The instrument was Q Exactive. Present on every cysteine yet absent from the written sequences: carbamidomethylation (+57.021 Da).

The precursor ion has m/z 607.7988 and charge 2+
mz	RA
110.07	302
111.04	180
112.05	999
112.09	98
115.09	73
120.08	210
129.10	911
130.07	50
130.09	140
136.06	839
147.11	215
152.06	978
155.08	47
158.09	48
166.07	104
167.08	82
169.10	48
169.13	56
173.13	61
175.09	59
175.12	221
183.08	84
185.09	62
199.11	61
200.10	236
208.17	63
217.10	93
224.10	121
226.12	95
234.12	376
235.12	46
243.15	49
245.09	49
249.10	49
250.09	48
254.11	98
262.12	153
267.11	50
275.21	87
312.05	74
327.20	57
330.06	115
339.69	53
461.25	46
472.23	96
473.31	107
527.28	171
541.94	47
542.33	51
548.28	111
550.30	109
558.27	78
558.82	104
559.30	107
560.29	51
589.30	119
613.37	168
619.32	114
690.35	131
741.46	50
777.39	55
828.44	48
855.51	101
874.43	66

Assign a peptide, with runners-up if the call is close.
1. NFNKAS(ph)PTKK | 0.98

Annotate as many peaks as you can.
- y1, 147.11
- y2, 275.21
- y4, 473.31
- b2, 262.12
- y1-H2O, 129.10
- y1-NH3, 130.09
- y5-H3PO4, 542.33
- y6-H3PO4, 613.37
- y7-H3PO4, 741.46
- y8-H3PO4, 855.51
- b2-NH3, 245.09
- b5-NH3, 558.27
- a2, 234.12
- p-H3PO4++, 558.82
- imm. F, 120.08
- a2 M+1, 235.12

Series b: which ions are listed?
b2.